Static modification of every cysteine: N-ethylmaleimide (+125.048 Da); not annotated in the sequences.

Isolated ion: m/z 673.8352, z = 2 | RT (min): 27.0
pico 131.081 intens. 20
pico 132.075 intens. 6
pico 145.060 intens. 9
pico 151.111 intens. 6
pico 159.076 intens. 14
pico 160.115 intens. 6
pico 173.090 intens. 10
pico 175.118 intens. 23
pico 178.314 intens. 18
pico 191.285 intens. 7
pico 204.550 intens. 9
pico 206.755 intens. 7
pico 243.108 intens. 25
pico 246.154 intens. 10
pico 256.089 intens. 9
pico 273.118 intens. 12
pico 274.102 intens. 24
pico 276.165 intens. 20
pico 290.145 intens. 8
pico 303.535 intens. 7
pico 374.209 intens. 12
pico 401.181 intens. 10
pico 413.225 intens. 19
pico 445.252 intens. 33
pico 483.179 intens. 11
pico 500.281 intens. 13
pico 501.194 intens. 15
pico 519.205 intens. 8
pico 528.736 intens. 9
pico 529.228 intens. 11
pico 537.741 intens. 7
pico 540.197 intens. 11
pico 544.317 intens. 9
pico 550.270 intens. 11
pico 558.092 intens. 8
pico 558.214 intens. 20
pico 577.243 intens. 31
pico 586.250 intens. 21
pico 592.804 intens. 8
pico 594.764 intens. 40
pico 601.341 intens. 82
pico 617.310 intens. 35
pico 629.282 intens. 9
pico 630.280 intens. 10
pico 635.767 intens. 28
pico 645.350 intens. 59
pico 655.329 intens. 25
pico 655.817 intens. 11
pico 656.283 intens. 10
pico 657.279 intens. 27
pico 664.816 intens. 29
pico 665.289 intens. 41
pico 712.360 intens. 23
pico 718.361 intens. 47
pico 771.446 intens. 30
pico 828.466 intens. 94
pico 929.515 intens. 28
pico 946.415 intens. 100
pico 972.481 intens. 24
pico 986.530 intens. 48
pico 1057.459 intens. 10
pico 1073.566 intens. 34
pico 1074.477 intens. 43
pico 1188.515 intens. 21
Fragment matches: 175.118 [y1], 246.154 [y2], 374.209 [y3], 445.252 [y4], 544.317 [y5], 601.341 [y6], 771.446 [y8], 828.466 [y9], 929.515 [y10], 986.530 [y11], 1073.566 [y12], 145.060 [b2], 274.102 [b3], 519.205 [b6], 592.804 [y13-H2O²⁺], 256.089 [b3-H2O], 501.194 [b6-H2O], 558.214 [b7-H2O], 657.279 [b8-H2O]
Likeliest peptide: SGESGTGVAGVAQAR
Estimated confidence: confident, 99%
Alternative assignments: none close
Calculated mass: 1345.6586 Da
Backbone bonds with an ion: 12 of 14
Precursor neutral mass: 1345.656 Da
Residues whose order the peaks leave open: S1-G2, V8-A9

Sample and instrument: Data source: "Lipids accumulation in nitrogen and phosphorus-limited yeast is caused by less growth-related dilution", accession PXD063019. The study's record names Yarrowia lipolytica and Rhodotorula toruloides. Proteolysis was carried out with trypsin. For these spectra the fragmentation method was HCD.